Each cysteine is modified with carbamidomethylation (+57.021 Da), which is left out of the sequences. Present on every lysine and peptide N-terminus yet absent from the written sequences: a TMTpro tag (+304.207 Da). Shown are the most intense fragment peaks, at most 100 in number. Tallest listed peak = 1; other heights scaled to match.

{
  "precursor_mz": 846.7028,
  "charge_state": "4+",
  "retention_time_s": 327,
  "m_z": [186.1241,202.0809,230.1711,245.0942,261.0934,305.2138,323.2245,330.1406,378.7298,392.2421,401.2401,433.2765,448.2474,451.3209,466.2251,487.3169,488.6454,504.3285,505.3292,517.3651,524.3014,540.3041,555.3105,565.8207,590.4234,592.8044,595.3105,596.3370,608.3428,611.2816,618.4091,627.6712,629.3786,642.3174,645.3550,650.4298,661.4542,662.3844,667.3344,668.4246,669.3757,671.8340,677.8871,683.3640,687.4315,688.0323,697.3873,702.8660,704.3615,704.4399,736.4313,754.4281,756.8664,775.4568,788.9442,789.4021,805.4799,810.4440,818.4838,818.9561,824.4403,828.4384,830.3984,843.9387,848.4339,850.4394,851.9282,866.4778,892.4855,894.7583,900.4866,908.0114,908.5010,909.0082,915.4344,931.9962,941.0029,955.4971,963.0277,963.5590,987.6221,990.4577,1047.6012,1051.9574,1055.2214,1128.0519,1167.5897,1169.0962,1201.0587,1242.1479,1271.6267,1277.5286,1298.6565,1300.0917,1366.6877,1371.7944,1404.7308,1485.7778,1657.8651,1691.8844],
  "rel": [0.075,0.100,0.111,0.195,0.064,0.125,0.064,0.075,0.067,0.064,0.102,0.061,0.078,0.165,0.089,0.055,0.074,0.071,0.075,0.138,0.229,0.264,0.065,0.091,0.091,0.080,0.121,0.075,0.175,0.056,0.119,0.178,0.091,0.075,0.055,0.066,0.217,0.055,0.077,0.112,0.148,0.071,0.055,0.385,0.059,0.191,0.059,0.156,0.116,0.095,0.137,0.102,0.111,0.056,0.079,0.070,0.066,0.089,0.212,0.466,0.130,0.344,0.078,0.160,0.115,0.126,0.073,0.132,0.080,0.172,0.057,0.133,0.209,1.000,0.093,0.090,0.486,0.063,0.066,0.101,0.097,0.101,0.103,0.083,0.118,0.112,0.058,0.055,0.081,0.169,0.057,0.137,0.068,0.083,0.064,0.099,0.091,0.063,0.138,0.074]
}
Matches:
* SLLSNVEGDNAVPM[+15.9949]QHNNRPTQPLK	99%
Molecular formula: C132[13C]14H241N39[15N]4O46S
Calculated monoisotopic mass: 3382.7913 Da
Precursor mass error: -2.7 ppm
Protein's organism: Homo sapiens
Measured neutral mass: 3382.782 Da
Order not shown by the fragments: S4-E7, G8-A11, Q15-H16, N18-R19, P20-Q22, P23-L24
Explained peaks: 305.2138 whole tag | 392.2421 b1 | 451.3209 y1 | 487.3169 b2-H2O | 505.3292 b2 | 590.4234 a3 | 618.4091 b3 | 627.6712 y13^3 | 629.3786 y8^2 | 661.4542 y3 | 677.8871 y9-NH3^2 | 687.4315 b4-H2O | 810.4440 y11-NH3^2 | 818.9561 y11^2 | 892.4855 y12^2 | 909.0082 y13-CH4SO^2 | 931.9962 y13-H2O^2 | 941.0029 y13^2 | 987.6221 y6 | 1047.6012 b7 | 1169.0962 y18^2 | 1371.7944 y9 | 1404.7308 b11 | 1485.7778 b12-H2O

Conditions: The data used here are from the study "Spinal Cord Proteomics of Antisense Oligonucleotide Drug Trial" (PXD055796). The origin of the sample is Homo sapiens. Conditions of this sample: run type: fraction series; material: spinal cord tissue; extract: high-pH reversed-phase peptide fraction; fraction: 06. Digest: trypsin. Spectra from Orbitrap Astral, fragmentation method HCD.